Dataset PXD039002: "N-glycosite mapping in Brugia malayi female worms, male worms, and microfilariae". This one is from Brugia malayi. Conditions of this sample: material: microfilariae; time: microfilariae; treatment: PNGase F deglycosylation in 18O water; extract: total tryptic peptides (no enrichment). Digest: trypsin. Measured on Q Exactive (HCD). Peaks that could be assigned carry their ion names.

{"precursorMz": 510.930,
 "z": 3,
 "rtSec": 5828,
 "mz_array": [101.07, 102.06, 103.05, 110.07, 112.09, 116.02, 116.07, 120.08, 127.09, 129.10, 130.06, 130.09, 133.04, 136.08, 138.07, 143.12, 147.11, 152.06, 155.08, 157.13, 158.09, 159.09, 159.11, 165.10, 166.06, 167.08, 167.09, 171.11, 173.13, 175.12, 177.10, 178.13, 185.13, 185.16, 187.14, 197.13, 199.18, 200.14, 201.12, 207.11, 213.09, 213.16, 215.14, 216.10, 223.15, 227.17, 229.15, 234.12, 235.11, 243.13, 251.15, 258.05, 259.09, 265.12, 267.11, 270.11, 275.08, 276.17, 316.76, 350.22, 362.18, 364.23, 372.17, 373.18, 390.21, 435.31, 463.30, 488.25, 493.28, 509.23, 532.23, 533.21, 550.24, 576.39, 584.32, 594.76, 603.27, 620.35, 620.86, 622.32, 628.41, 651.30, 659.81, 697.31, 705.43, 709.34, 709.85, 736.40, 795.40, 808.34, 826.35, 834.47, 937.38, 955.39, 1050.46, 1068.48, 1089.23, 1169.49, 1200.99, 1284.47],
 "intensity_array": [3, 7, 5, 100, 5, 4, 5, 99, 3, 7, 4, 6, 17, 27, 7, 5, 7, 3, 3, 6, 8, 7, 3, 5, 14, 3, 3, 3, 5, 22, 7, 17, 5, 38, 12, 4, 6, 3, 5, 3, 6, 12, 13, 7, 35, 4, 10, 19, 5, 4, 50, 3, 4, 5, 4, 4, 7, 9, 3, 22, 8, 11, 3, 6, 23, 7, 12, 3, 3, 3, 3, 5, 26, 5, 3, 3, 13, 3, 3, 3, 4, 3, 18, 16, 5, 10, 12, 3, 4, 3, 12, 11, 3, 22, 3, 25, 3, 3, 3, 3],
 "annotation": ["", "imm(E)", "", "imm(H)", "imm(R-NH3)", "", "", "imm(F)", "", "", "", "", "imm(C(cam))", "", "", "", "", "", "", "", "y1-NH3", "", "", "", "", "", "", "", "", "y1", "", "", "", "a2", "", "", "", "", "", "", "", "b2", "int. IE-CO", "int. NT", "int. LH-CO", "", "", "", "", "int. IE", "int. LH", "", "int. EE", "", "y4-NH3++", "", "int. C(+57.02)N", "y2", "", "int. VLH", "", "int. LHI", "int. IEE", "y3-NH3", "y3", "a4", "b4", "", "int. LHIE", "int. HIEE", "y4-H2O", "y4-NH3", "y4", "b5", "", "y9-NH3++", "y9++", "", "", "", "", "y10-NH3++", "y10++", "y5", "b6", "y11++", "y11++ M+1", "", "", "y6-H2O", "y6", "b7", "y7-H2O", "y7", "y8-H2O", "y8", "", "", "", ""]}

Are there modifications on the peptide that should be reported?
Yes, carbamidomethylation on C9.

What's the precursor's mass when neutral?
Computed: 1529.768 Da. Method: (m/z − 1.00728) × 3.

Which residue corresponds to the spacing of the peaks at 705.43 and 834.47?
The gap is 129.04, which matches glutamate (E), residue mass 129.04.

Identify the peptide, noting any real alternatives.
IVLHIEEFC(+57.02)NTR - 99%

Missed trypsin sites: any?
Count: 0.